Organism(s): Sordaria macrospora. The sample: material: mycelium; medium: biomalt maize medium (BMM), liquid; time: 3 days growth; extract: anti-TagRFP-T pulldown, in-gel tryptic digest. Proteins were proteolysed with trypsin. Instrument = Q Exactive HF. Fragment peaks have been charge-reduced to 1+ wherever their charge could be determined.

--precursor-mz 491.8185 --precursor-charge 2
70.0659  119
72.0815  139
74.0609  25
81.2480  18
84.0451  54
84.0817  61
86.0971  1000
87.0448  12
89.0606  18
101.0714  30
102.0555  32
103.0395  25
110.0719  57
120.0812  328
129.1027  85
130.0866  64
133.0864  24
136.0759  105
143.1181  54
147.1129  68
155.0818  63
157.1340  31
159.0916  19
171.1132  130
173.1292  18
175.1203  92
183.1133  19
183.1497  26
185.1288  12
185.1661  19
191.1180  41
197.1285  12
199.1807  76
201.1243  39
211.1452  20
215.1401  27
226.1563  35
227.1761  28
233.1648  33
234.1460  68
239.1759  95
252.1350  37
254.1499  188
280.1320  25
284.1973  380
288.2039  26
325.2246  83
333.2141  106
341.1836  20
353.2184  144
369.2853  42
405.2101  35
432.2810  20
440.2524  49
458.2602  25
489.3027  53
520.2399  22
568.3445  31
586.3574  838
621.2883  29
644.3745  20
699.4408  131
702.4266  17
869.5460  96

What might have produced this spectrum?
LGLLPGVVSK
Conf.: 0.99
Lower-ranked matches: none found

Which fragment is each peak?
147.1129: y1
234.1460: y2
333.2141: y3
432.2810: y4
489.3027: y5
586.3574: y6
699.4408: y7
869.5460: y9
171.1132: b2
284.1973: b3
129.1027: y1-18
130.0866: y1-17
568.3445: y6-18
143.1181: a2
155.0818: internal-PG
183.1497: internal-LP-28
199.1807: internal-LL-28
211.1452: internal-LP
227.1761: internal-LL
254.1499: internal-PGV
353.2184: internal-PGVV
440.2524: internal-PGVVS
70.0659: imm(P)
72.0815: imm(V)
84.0817: imm(K-17)
86.0971: imm(L/I)

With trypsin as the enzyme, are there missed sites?
Count: 0.

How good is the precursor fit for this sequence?
Expected m/z 491.8184; deviation +0.2 ppm.

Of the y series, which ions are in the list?
y1, y2, y3, y4, y5, y6, y7 and y9.

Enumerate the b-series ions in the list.
b2 and b3.